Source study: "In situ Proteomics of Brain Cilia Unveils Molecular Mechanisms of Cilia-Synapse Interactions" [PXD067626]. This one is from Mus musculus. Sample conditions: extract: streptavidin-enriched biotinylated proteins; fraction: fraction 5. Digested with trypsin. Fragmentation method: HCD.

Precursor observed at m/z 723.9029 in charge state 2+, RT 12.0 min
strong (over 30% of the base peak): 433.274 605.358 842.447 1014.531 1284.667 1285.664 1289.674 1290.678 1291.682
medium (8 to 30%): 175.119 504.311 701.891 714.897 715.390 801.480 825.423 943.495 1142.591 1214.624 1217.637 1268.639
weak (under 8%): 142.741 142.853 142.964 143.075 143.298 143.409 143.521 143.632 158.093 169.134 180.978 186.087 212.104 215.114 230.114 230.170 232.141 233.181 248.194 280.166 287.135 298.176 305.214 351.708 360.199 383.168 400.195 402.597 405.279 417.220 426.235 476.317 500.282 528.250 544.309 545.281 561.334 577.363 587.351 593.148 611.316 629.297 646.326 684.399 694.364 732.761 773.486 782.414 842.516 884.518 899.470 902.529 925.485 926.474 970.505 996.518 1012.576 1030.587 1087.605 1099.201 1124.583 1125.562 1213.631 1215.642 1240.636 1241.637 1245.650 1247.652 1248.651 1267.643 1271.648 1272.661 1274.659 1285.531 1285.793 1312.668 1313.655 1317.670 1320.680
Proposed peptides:
1) (tmtpro)-QATPVTQGQGR 0.99
PTMs: a TMTpro tag on the N-terminus
Monoisotopic mass: 1445.7911 Da
Share of listed intensity explained: 43%
Backbone bonds with an ion: 9 of 10
Assignments:
y1: 175.119
y2: 232.141
y3: 360.199
y4: 417.220
y5: 545.281
y6: 646.326
y8: 842.447
y9: 943.495
y10: 1014.531
b1: 433.274
b2: 504.311
b3: 605.358
b5: 801.480
b6: 902.529
b7: 1030.587
b8: 1087.605
y1-NH3: 158.093
y2-NH3: 215.114
y4-NH3: 400.195
y5-NH3: 528.250
y6-NH3: 629.297
y8-NH3: 825.423
y9-H2O: 925.485
y9-NH3: 926.474
y10-H2O: 996.518
b3-H2O: 587.351
b4-H2O: 684.399
b6-H2O: 884.518
b7-H2O: 1012.576
a1: 405.279
a2: 476.317
a3: 577.363
a5: 773.486
precursor-H2O++: 714.897
precursor-NH3++: 715.390
internal QG: 186.087
internal TQ-H2O: 212.104
internal TQ: 230.114
internal TPV-H2O: 280.166
internal TQG: 287.135
internal TPV: 298.176
internal PVTQ: 426.235
internal PVTQGQ: 611.316
intact tag: 305.214